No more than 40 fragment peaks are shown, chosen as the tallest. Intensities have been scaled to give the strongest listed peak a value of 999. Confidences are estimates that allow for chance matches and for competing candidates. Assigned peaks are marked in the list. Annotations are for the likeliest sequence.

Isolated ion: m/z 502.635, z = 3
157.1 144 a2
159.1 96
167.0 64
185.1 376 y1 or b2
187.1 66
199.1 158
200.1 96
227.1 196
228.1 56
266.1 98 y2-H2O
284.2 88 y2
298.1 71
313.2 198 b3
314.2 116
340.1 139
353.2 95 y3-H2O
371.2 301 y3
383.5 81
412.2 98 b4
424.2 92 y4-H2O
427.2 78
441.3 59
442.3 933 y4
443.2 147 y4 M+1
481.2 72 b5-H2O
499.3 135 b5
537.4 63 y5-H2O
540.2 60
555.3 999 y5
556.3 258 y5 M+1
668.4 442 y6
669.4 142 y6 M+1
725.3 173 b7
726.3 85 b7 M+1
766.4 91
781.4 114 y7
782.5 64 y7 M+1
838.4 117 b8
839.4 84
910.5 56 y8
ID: LAQVSPELLLASVR[Label:13C(6)15N(4)], 99%
Modified residues: a heavy SILAC label on R14 | Intensity explained: 78% | Taxon: Homo sapiens | Observed mass: 1504.883 Da

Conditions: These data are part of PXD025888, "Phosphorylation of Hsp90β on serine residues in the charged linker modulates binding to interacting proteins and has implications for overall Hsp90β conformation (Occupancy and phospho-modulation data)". Derived from Homo sapiens. Instrument used: Orbitrap Fusion. The fragment scans are low resolution (about ±0.5 m/z).